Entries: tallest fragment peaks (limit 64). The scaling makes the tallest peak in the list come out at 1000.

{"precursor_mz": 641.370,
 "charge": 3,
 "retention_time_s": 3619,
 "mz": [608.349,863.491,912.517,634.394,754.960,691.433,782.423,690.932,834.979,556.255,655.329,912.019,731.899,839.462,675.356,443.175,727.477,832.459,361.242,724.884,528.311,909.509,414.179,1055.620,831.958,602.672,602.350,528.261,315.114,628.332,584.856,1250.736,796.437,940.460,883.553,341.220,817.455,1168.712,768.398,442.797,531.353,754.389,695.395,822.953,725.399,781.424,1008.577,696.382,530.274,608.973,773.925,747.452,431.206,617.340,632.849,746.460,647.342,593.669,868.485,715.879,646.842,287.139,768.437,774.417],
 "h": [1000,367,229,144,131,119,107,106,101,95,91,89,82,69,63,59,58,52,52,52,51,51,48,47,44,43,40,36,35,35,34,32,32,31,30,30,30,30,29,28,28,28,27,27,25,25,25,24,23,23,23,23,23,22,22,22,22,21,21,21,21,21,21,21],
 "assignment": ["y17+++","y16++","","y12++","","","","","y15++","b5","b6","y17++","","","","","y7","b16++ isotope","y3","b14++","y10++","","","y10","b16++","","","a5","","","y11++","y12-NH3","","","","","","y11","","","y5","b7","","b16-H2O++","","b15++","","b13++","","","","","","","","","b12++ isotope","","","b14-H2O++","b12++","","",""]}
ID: VPGC[+71.0371]QVVLGDRPVGITLK (prob. 75%); or none of these (prob. 25%)

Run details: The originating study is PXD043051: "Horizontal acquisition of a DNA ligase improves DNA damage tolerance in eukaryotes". This one is from Adineta vaga. Conditions of this sample: material: whole animal soluble protein extract. Peptides were produced with trypsin as the protease. Acquired on timsTOF Pro.